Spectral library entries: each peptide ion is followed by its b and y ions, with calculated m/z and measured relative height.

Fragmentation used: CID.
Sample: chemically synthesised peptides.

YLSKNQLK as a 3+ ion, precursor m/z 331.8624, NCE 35
(147.11 m/z, 2) [y1],
(260.20 m/z, 2) [y2],
(277.15 m/z, 14) [b2],
(315.70 m/z, 1) [y5^2+],
(359.22 m/z, 100) [y6^2+],
(388.26 m/z, 9) [y3],
(415.76 m/z, 33) [y7^2+],
(502.30 m/z, 2) [y4]

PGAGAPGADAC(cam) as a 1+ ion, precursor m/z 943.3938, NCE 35
(354.18 m/z, 3) [b5],
(451.23 m/z, 10) [b6],
(508.25 m/z, 2) [b7],
(579.29 m/z, 7) [b8],
(590.22 m/z, 100) [y6],
(661.26 m/z, 5) [y7],
(694.32 m/z, 64) [b9],
(718.28 m/z, 5) [y8],
(765.35 m/z, 21) [b10],
(789.32 m/z, 21) [y9],
(846.34 m/z, 9) [y10]

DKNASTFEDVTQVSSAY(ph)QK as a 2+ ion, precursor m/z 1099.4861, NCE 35
(358.17 m/z, 1) [b3],
(429.21 m/z, 5) [b4],
(516.24 m/z, 3) [b5],
(518.20 m/z, 23) [y3],
(554.25 m/z, 2) [b10^2+],
(589.24 m/z, 14) [y4],
(595.78 m/z, 2) [y10^2+],
(604.78 m/z, 2) [b11^2+],
(617.29 m/z, 6) [b6],
(668.80 m/z, 1) [b12^2+],
(676.27 m/z, 27) [y5],
(717.81 m/z, 1) [y12^2+],
(718.34 m/z, 1) [b13^2+],
(763.30 m/z, 100) [y6],
(764.36 m/z, 29) [b7],
(840.89 m/z, 7) [b16^2+],
(841.87 m/z, 3) [y14^2+],
(862.37 m/z, 42) [y7],
(893.40 m/z, 13) [b8],
(920.90 m/z, 2) [y16^2+],
(977.93 m/z, 7) [y17^2+],
(990.43 m/z, 11) [y8],
(1008.43 m/z, 35) [b9],
(1026.43 m/z, 4) [b18^2+],
(1041.97 m/z, 80) [y18^2+],
(1091.48 m/z, 35) [y9],
(1107.50 m/z, 4) [b10],
(1190.55 m/z, 43) [y10],
(1208.54 m/z, 10) [b11],
(1305.57 m/z, 25) [y11],
(1336.60 m/z, 15) [b12],
(1434.61 m/z, 7) [y12],
(1435.67 m/z, 53) [b13],
(1522.70 m/z, 11) [b14],
(1581.68 m/z, 15) [y13],
(1609.73 m/z, 5) [b15],
(1680.77 m/z, 12) [b16],
(1682.73 m/z, 17) [y14],
(1769.76 m/z, 20) [y15],
(1840.80 m/z, 4) [y16],
(1923.80 m/z, 4) [b17],
(1954.84 m/z, 3) [y17]

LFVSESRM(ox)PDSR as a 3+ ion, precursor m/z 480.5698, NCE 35
(261.16 m/z, 20) [b2],
(262.15 m/z, 7) [y2],
(360.23 m/z, 5) [b3],
(389.19 m/z, 2) [y6^2+],
(410.22 m/z, 1) [b7^2+],
(432.70 m/z, 4) [y7^2+],
(447.26 m/z, 3) [b4],
(474.23 m/z, 4) [y4],
(497.22 m/z, 3) [y8^2+],
(540.74 m/z, 29) [y9^2+],
(590.27 m/z, 100) [y10^2+],
(621.27 m/z, 7) [y5],
(663.81 m/z, 10) [y11^2+]

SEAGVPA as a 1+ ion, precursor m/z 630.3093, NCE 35
(187.11 m/z, 2) [y2],
(288.12 m/z, 2) [b3],
(343.20 m/z, 6) [y4],
(345.14 m/z, 1) [b4],
(414.23 m/z, 3) [y5],
(444.21 m/z, 100) [b5]

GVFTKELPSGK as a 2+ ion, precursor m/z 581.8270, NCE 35
(304.17 m/z, 6) [b3],
(331.68 m/z, 1) [b6^2+],
(388.22 m/z, 1) [y4],
(405.21 m/z, 5) [b4],
(430.25 m/z, 7) [y8^2+],
(503.78 m/z, 100) [y9^2+],
(553.32 m/z, 5) [y10^2+],
(630.35 m/z, 7) [y6],
(758.44 m/z, 36) [y7],
(859.49 m/z, 41) [y8],
(1006.56 m/z, 20) [y9],
(1016.54 m/z, 5) [b10]

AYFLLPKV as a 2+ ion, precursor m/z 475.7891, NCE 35
(235.11 m/z, 38) [b2],
(246.18 m/z, 3) [y2],
(343.23 m/z, 60) [y3],
(358.74 m/z, 22) [y6^2+],
(382.18 m/z, 35) [b3],
(417.25 m/z, 9) [b7^2+],
(440.27 m/z, 3) [y7^2+],
(456.32 m/z, 46) [y4],
(495.26 m/z, 26) [b4],
(569.40 m/z, 42) [y5],
(608.34 m/z, 45) [b5],
(705.40 m/z, 3) [b6],
(716.47 m/z, 100) [y6],
(833.49 m/z, 6) [b7]

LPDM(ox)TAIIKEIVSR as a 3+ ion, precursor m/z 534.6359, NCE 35
(211.14 m/z, 4) [b2],
(262.15 m/z, 4) [y2],
(361.22 m/z, 11) [y3],
(366.22 m/z, 11) [y6^2+],
(422.77 m/z, 7) [y7^2+],
(474.30 m/z, 14) [y4],
(479.31 m/z, 4) [y8^2+],
(514.83 m/z, 7) [y9^2+],
(565.35 m/z, 14) [y10^2+],
(603.35 m/z, 36) [y5],
(638.87 m/z, 14) [y11^2+],
(645.29 m/z, 7) [b6],
(696.38 m/z, 79) [y12^2+],
(731.44 m/z, 7) [y6],
(744.91 m/z, 100) [y13^2+],
(758.38 m/z, 18) [b7],
(871.46 m/z, 11) [b8]

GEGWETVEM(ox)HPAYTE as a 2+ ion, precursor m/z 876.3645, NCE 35
(249.11 m/z, 2) [y2],
(412.17 m/z, 7) [y3],
(430.17 m/z, 3) [b4],
(432.68 m/z, 2) [y7^2+],
(559.21 m/z, 2) [b5],
(580.26 m/z, 25) [y5],
(586.74 m/z, 3) [b10^2+],
(597.26 m/z, 2) [y10^2+],
(635.26 m/z, 2) [b11^2+],
(660.26 m/z, 19) [b6],
(661.78 m/z, 4) [y11^2+],
(670.78 m/z, 7) [b12^2+],
(717.32 m/z, 23) [y6],
(752.31 m/z, 81) [b13^2+],
(754.82 m/z, 7) [y12^2+],
(759.33 m/z, 34) [b7],
(783.33 m/z, 8) [y13^2+],
(802.84 m/z, 100) [b14^2+],
(847.85 m/z, 9) [y14^2+],
(864.36 m/z, 15) [y7],
(888.37 m/z, 6) [b8],
(993.40 m/z, 73) [y8],
(1035.41 m/z, 9) [b9],
(1092.47 m/z, 54) [y9],
(1172.47 m/z, 22) [b10],
(1193.51 m/z, 2) [y10],
(1269.52 m/z, 1) [b11],
(1322.56 m/z, 2) [y11],
(1340.56 m/z, 17) [b12],
(1503.62 m/z, 16) [b13]